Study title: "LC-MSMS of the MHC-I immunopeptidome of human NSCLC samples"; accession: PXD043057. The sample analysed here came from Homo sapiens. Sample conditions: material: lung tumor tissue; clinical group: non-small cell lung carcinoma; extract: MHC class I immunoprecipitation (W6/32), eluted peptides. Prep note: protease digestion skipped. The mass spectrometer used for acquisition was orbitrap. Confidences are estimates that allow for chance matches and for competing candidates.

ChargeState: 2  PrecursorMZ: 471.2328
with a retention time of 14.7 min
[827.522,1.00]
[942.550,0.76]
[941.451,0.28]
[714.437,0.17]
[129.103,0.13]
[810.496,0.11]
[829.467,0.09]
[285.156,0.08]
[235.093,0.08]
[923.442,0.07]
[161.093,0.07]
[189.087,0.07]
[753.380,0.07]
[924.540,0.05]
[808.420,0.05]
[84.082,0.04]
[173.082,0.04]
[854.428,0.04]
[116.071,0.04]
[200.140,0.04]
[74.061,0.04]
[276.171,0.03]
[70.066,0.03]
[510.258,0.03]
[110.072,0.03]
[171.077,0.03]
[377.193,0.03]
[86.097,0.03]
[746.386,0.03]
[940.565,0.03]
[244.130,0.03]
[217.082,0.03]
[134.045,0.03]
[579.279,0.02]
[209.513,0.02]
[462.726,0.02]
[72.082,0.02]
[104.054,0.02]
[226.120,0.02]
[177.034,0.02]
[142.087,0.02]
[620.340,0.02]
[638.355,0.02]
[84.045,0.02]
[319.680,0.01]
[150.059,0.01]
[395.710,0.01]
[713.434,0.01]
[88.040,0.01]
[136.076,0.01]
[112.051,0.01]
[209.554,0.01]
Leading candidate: STDKFKTD
How sure: 99%
Mods: none
Elemental formula: C40H64N10O16
Matched intensity: 18%
Source protein: COP9 signalosome complex subunit 6 (COPS6, Q7L5N1)
Organism: Homo sapiens
Measured neutral mass: 940.451 Da
Annotation: T immonium 74.06; K-NH3 immonium 84.08; D immonium 88.04; y1 134.05; a2 161.09; b2-H2O 171.08; b2 189.09; y2-H2O 217.08; y2 235.09; y5++ 319.68; y6++ 377.19; b7-H2O++ 395.71; y4 510.26; b5 579.28; y5-H2O 620.34; y5 638.36; y6 753.38; b7 808.42; y7 854.43